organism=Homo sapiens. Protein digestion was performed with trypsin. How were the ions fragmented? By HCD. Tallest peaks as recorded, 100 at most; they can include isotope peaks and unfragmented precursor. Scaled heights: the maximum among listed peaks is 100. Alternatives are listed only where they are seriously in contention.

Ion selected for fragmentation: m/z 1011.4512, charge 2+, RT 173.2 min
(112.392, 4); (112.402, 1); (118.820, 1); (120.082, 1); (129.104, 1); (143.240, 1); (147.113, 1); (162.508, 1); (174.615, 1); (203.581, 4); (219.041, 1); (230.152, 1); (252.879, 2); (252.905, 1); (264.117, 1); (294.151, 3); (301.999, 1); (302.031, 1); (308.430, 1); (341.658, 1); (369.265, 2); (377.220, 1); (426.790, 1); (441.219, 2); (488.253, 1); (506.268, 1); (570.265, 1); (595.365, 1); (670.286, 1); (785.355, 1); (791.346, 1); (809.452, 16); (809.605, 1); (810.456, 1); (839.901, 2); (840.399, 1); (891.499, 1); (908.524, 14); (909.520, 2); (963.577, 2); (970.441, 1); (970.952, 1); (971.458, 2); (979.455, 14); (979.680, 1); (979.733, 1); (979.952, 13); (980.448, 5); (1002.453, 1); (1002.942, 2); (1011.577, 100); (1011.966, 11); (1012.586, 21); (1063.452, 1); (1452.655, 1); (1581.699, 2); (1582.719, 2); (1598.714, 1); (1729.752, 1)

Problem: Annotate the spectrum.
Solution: 979.455 is prec-CH4SO^2+ | 979.952 is prec-CH4SO^2+ isotope | 980.448 is prec-CH4SO^2+ 2nd isotope | 294.151 is y2 | 441.219 is y3 | 1581.699 is b13 | 1002.942 is prec-NH3^2+ | 839.901 is y13^2+ | 1452.655 is b12 | 785.355 is b7 | 1063.452 is b9 | 670.286 is b11^2+ | 570.265 is y4 | 129.104 is y1-H2O | 377.220 is y3-CH4SO | 1002.453 is prec-H2O^2+ | 840.399 is y13^2+ isotope | 791.346 is b13^2+ | 147.113 is y1 | 230.152 is y2-CH4SO | 506.268 is y4-CH4SO | 120.082 is immonium F

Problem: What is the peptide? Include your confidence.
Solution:
- NNDGRIDYDEFLEFM[Oxidation]K - 99%

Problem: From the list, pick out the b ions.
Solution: b7, b9, b11, b12 and b13.

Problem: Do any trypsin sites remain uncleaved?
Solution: Cleavage did not occur after R5; the total is 1.

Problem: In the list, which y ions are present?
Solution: y1, y2, y3, y4 and y13.